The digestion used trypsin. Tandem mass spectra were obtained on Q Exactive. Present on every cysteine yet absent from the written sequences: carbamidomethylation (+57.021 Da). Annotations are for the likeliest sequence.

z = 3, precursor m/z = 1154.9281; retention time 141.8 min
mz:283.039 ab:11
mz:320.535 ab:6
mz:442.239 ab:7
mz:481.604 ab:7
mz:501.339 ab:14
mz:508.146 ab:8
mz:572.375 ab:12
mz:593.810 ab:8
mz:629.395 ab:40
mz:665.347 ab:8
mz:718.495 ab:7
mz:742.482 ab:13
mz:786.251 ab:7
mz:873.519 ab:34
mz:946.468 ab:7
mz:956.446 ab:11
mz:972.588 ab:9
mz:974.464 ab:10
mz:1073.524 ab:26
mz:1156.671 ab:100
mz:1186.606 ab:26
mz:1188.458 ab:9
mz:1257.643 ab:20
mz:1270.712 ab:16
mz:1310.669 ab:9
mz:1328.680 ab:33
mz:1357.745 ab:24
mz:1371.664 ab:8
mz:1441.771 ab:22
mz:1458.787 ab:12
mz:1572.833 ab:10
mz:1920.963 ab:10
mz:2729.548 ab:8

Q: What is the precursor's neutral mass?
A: Using (m/z − 1.00728) × 3, the mass is 3461.762 Da.

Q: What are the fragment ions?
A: 501.339 = y5; 572.375 = y6 +A; 629.395 = y7 +G; 742.482 = y8 +L; 873.519 = y9 +M; 972.588 = y10 +V; 1156.671 = y12 +PS; 1270.712 = y13 +N; 1357.745 = y14 +S; 1458.787 = y15 +T; 1572.833 = y16 +N; 1920.963 = y19 +SCT; 974.464 = b9; 1073.524 = b10 +V; 1186.606 = b11 +I; 593.810 = b11^2+; 1257.643 = b12 +A; 1328.680 = b13 +A; 1441.771 = b14 +I; 956.446 = b9-H2O; 1310.669 = b13-H2O

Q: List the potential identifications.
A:
1. EYTLSHGSVVIAAITSCTNTSNPSVMLGAGLLAK (99%)

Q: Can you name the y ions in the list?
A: y5, y6, y7, y8, y9, y10, y12, y13, y14, y15, y16 and y19.

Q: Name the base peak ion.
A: The peak at m/z 1156.671 is assigned to y12, which represents the last 12 residues (PSVMLGAGLLAK), charge 1+.

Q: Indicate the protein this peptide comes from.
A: Cytoplasmic aconitate hydratase (ACO1, A0A671UBX0), residues 441 to 474.